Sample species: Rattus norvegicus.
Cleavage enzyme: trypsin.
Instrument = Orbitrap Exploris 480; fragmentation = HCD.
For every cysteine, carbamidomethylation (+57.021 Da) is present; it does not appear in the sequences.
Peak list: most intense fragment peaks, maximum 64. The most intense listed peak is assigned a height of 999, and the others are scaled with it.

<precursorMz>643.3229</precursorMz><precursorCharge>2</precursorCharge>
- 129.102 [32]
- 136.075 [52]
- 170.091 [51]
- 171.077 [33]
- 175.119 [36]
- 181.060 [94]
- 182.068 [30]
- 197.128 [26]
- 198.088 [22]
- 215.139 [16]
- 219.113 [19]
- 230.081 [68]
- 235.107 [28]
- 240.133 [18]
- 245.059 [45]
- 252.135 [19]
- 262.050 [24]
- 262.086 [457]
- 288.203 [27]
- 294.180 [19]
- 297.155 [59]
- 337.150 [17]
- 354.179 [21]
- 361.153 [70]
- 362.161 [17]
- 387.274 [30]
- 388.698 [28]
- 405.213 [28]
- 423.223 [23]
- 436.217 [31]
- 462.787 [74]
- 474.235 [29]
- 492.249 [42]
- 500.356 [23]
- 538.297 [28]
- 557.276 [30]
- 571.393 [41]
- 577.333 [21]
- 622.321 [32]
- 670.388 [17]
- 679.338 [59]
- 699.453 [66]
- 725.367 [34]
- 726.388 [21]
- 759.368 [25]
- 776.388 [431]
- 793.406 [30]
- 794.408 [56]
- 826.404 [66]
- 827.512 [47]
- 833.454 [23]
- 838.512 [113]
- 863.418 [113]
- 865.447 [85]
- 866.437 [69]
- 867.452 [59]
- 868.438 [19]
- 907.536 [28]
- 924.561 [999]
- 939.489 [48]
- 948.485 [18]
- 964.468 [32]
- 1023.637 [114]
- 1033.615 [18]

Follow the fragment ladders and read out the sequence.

Precursor neutral mass is 1284.631 Da (m/z 643.3229, charge state 2+).

y ladder (C-terminus first), start = water + proton (19.018):
y1 175.119: +156.101 = R
y ion 436.217: +261.098 = possibly C(+57.02) + T, or F + N, or M(+15.99) + N
y ion 622.321: +186.104 = possibly S + V
y ion 679.338: +57.017 = G
y ion 776.388: +97.050 = P
y ion 863.418: +87.030 = S
y ion 964.468: +101.050 = T
From the final y ion to the whole peptide (MH+): 321.17 = an open gap

Result: [gap 321.17]TSPG[gap 186.104][gap 261.098]R, incomplete where a mass is shown.

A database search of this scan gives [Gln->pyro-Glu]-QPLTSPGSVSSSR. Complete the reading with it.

[Gln->pyro-Glu]-QPL weighs 321.169, for the gap of 321.17.
SV weighs 186.100, for the gap of 186.104.
SSS weighs 261.096, for the gap of 261.098.
Whole peptide: calculated 1284.631 Da, measured 1284.631.

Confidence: 0.99
Interpreted peaks: 776.388 y8 | 863.418 y9 | 679.338 y7 | 492.249 b5-18 | 175.119 y1 | 622.321 y6 | 964.468 y10 | 436.217 y4 | 388.698 y8^2 | 405.213 b4-18 | 759.368 y8-17 | 423.223 b4 | 294.180 a3
Likely also present: NM[Oxidation]VPQQALVIR, 2+, precursor 642.86. Ions: 262.086 b2 | 288.203 y2 | 361.153 b3 | 500.356 y4 | 571.393 y5 | 699.453 y6 | 827.512 y7 | 924.561 y8